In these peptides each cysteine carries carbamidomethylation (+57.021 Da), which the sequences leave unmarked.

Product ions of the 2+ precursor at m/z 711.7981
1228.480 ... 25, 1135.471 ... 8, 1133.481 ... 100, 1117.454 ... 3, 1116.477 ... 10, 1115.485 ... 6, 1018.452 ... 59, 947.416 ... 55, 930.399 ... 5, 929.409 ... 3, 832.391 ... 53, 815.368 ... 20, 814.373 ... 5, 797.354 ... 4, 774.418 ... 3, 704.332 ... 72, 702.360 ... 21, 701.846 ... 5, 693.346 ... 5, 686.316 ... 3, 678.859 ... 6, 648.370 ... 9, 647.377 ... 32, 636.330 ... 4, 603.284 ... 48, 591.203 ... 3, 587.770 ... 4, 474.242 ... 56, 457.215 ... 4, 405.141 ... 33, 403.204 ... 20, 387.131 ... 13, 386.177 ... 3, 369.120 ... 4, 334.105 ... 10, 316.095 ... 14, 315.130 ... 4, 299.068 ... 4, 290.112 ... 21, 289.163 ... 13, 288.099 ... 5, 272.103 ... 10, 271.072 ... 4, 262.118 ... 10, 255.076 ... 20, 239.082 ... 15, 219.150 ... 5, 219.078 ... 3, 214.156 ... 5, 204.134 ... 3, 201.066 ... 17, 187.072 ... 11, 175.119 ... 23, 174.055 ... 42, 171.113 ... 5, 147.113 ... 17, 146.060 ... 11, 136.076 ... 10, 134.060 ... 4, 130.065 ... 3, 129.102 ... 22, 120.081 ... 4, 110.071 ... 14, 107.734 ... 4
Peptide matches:
#1 AW[+31.9898]DADQTEANNR | 0.90
PTMs: dioxidation on W2
Elemental formula: C56H83N19O25
Mass error: +0.6 ppm
Share of listed intensity explained: 63%
Backbone bonds with an ion: 10 of 11
Source protein: Cadherin-related family member 2 (CDHR2, Q9BYE9)
Residues: 718-729
Organism: Homo sapiens
Residues whose order the peaks leave open: A1-W2
Ions assigned: 175.12 = y1, 187.07 = internal DA, 262.12 = a2, 272.10 = b2-H2O, 289.16 = y2, 290.11 = b2, 315.13 = internal ADQ, 334.11 = internal W[+31.9898]D, 386.18 = y3-NH3, 387.13 = b3-H2O, 403.20 = y3, 405.14 = b3, 457.22 = y4-NH3, 474.24 = y4, 591.20 = b5, 603.28 = y5, 686.32 = y6-H2O, 704.33 = y6, 814.37 = y7-H2O, 815.37 = y7-NH3, 832.39 = y7, 929.41 = y8-H2O, 930.40 = y8-NH3, 947.42 = y8, 1018.45 = y9, 1133.48 = y10

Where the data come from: The peptides result from digestion with trypsin.